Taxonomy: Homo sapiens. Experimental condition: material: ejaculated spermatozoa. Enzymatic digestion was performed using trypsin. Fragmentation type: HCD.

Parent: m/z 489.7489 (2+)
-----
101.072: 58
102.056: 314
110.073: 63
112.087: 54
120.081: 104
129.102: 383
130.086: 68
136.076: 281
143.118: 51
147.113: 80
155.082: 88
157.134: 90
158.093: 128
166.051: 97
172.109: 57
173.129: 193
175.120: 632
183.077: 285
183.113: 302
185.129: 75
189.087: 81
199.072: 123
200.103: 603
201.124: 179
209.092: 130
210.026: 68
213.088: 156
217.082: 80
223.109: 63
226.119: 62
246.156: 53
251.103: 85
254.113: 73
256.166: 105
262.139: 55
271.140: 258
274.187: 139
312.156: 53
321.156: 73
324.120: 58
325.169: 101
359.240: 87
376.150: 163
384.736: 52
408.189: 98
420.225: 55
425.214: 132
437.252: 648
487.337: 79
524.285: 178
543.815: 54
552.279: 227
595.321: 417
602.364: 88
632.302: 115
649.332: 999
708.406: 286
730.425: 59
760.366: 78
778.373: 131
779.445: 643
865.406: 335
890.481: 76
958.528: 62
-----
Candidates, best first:
* LSEPDYVR (prob. 0.99)
Molecular formula: C43H67N11O15 | Precursor mass error: +1.5 ppm | Explained intensity: 50% | Precursor neutral mass: 977.483 Da | Order not fixed by the main ion series: none
Matched peaks:
102.056,immonium E
112.087,immonium R-17
136.076,immonium Y
158.093,y1-17
173.129,a2
175.120,y1
183.113,b2-18
189.087,int SE-28
199.072,int SE-18
201.124,b2
213.088,int PD
217.082,int SE
274.187,y2
312.156,b3-18
325.169,y5^2
376.150,int PDY
420.225,y3-17
437.252,y3
552.279,y4
632.302,y5-17
649.332,y5
760.366,y6-18
778.373,y6
865.406,y7
Apparently also in the isolation window: QAALKEVQDKLAR, 3+, precursor 490.62. Ions: b2 200.103, y2 246.156, b3 271.140, y3 359.240, y4 487.337, y5 602.364, y6 730.425, y8 958.528